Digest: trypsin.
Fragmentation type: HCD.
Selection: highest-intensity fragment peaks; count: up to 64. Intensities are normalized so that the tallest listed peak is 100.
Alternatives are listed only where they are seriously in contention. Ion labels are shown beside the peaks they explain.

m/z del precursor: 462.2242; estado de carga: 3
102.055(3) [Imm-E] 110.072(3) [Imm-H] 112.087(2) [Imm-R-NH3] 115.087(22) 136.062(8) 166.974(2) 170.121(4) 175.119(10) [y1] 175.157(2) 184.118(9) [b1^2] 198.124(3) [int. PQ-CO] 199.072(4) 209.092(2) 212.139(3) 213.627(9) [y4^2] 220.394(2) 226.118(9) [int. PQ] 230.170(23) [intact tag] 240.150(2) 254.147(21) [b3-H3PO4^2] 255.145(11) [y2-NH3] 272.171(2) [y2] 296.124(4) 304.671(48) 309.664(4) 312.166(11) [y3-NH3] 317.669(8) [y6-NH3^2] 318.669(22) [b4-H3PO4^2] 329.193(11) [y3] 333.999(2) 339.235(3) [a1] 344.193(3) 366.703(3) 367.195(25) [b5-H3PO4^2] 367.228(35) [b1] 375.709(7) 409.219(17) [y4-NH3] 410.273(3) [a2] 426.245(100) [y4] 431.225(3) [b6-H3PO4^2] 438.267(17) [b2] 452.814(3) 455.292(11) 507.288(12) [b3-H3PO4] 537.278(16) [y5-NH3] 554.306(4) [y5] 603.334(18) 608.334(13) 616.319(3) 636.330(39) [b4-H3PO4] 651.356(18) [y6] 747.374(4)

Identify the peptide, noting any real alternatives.
1. (+229.16)-HAS(+79.97)EPQPGPR (99%)

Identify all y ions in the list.
y1, y2, y3, y4, y5 and y6.

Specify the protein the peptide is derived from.
Disks large-associated protein 3 (Dlgap3, Q6PFD5), residues 710 to 719.

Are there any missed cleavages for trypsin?
None were missed.